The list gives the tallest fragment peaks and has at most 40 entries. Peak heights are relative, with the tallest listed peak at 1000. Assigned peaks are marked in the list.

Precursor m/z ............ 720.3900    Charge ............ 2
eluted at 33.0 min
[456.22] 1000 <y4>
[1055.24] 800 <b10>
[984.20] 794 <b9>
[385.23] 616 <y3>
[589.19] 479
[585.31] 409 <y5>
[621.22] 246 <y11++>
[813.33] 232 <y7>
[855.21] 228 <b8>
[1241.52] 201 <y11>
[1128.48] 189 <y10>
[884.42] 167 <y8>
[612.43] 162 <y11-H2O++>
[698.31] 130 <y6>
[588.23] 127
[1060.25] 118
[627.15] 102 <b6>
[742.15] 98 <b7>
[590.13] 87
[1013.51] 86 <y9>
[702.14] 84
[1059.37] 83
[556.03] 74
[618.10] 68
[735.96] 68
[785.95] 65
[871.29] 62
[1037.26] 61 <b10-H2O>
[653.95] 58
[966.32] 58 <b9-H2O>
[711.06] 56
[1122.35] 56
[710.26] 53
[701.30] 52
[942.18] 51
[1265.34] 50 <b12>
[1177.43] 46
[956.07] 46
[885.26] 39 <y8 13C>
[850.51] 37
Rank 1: VVIDEADLEAPLR [very high]
Calculated mass: 1438.7668 Da; Matched intensity: 76%; Species: Halobacterium salinarum; Neutral mass: 1438.765 Da; Order taken from the database: P11-L12

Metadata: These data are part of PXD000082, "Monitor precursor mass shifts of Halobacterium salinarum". Organisms in this study: Halobacterium salinarum and Homo sapiens. Recorded for this sample: strain: NRC-1; material: gas vesicle-depleted cell lysate; medium: complex Halobacterium medium with trace metals (CM+). The digestion used trypsin. These are CID spectra acquired on LTQ Orbitrap. The fragment scans are low resolution (about ±0.5 m/z).